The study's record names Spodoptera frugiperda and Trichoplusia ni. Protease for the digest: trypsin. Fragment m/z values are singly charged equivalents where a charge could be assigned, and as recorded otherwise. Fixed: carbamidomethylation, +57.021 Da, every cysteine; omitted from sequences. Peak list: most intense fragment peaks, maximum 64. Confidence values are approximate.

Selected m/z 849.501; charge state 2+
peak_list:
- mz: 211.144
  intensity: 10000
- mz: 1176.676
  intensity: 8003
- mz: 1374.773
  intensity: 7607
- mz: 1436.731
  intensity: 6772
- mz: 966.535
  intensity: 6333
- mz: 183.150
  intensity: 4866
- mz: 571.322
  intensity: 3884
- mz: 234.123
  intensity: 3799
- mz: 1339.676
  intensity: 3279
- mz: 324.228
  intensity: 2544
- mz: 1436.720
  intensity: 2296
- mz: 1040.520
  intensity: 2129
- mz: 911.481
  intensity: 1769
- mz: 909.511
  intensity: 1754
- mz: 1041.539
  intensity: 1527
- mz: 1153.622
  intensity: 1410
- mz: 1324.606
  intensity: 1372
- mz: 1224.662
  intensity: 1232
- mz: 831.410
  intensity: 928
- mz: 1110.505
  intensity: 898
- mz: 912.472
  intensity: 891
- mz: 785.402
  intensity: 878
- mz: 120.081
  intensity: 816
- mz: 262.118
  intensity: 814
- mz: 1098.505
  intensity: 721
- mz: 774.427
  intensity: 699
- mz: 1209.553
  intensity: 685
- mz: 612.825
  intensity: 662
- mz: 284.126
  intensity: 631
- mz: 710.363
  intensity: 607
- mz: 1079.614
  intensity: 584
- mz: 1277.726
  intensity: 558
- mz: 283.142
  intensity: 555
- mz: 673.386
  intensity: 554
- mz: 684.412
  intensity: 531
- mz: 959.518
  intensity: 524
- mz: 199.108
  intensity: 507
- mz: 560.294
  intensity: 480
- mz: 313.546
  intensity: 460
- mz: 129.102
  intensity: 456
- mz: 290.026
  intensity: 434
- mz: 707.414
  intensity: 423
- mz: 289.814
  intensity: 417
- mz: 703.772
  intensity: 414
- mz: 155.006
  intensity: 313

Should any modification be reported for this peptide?
Nope.

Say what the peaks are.
571.322 (y(6)), 684.412 (y(7)), 909.511 (y(9)), 966.535 (y(10)), 1079.614 (y(11)), 1176.676 (y(12)), 1277.726 (y(13)), 1374.773 (y(14)), 211.144 (b(2)), 324.228 (b(3)), 129.102 (y(1)-H2O), 183.150 (a(2)), 199.108 (internal PT), 283.142 (internal GPQ)

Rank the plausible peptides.
PLLPTPIGPQLPANAAK (confidence 0.99)

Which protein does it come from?
RNA helicase (LOC113500999, A0A7E5WAT2, Trichoplusia ni), residues 596 to 612.

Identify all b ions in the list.
b2 and b3.

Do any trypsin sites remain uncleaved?
No.